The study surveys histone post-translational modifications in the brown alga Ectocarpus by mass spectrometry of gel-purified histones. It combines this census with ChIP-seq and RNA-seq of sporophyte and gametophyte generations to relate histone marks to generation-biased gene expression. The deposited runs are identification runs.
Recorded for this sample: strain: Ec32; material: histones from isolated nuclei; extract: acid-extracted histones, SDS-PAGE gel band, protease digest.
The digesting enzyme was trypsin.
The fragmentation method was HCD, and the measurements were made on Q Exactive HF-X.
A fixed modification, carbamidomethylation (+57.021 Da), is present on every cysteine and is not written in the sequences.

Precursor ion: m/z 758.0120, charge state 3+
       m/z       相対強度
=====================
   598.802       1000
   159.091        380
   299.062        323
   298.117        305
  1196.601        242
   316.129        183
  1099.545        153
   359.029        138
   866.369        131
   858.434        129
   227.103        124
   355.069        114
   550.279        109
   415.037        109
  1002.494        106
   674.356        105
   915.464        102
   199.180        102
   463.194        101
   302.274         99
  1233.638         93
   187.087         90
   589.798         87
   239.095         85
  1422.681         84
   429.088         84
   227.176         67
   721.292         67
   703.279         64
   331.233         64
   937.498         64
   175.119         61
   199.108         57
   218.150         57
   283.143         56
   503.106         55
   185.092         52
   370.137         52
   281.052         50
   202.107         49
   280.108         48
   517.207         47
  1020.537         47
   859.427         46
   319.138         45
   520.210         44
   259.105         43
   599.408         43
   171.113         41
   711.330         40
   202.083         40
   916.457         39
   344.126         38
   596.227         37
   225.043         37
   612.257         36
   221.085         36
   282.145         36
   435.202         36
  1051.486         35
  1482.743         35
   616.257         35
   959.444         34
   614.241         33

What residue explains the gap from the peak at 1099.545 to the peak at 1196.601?
A difference of 97.056 is observed; it matches proline (P), residue mass 97.053.

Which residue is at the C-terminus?
The residue is lysine (K).

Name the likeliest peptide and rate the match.
[+42.0106]-SWFGNSEPEPPSGPSPMDLAK (near certain)

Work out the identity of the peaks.
159.091 [immonium W], 185.092 [int. PS], 199.108 [int. EP-28], 202.083 [int. NS], 218.150 [y2], 227.103 [int. EP], 259.105 [int. GNS], 282.145 [int. PPS], 298.117 [b2-18], 316.129 [b2], 319.138 [int. FGN], 331.233 [y3], 344.126 [int. PMD], 435.202 [a3], 463.194 [b3], 520.210 [b4], 550.279 [y11(2+)], 589.798 [y12-18(2+)], 598.802 [y12(2+)], 616.257 [b5-18], 674.356 [y6], 703.279 [b6-18], 721.292 [b6], 858.434 [y8], 915.464 [y9], 1002.494 [y10], 1099.545 [y11], 1196.601 [y12], 1422.681 [y14]

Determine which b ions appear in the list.
b2, b3, b4 and b6.

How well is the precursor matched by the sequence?
The m/z calculates to 758.0124, so the error is -0.5 ppm.